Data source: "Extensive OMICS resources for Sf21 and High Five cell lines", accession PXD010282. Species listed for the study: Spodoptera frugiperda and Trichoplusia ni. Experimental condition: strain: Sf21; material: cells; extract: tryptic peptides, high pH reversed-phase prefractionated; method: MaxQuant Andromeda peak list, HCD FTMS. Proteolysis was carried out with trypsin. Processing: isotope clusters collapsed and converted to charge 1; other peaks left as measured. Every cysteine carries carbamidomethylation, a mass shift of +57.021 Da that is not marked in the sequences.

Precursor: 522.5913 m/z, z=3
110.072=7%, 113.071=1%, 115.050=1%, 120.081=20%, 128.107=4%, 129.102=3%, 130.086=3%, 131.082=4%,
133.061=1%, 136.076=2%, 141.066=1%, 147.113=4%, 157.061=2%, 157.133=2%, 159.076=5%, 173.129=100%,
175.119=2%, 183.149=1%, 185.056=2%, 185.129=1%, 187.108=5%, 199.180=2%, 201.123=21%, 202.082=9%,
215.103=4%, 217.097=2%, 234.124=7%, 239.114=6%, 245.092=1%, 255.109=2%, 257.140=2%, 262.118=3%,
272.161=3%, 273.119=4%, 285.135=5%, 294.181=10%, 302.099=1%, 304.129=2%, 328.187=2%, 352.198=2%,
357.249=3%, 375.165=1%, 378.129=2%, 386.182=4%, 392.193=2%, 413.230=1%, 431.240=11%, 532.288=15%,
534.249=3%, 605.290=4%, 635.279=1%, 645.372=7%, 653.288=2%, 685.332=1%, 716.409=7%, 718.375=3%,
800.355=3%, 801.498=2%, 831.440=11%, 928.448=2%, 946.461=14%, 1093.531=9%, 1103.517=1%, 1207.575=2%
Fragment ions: 147.113 -> y1, 294.181 -> y2, 431.240 -> y3, 532.288 -> y4, 645.372 -> y5, 716.409 -> y6, 831.440 -> y7, 946.461 -> y8, 1093.531 -> y9, 1207.575 -> y10, 201.123 -> b2, 272.161 -> b3, 129.102 -> y1-H2O, 130.086 -> y1-NH3, 413.230 -> y3-H2O, 928.448 -> y8-H2O, 173.129 -> a2, 131.082 -> AS-CO internal, 141.066 -> AS-H2O internal, 157.133 -> LA-CO internal, 159.076 -> AS internal, 185.129 -> LA internal, 202.082 -> SN internal, 234.124 -> NF-CO internal, 239.114 -> TH internal, 255.109 -> ASN-H2O internal, 257.140 -> HF-CO internal, 262.118 -> NF internal, 273.119 -> ASN internal, 285.135 -> HF internal, 302.099 -> DDA internal, 352.198 -> ITH internal, 378.129 -> FDD internal, 386.182 -> THF internal, 110.072 -> imm(H), 120.081 -> imm(F)
Top hit: SLASNFDDAITHFK (99%)
Modified residues: none
Calculated mass: 1564.7522 Da
Precursor mass error: -0.1 ppm
Precursor neutral mass: 1564.752 Da
Cleavage: one end was not made by the enzyme
Order not shown by the fragments: S1-L2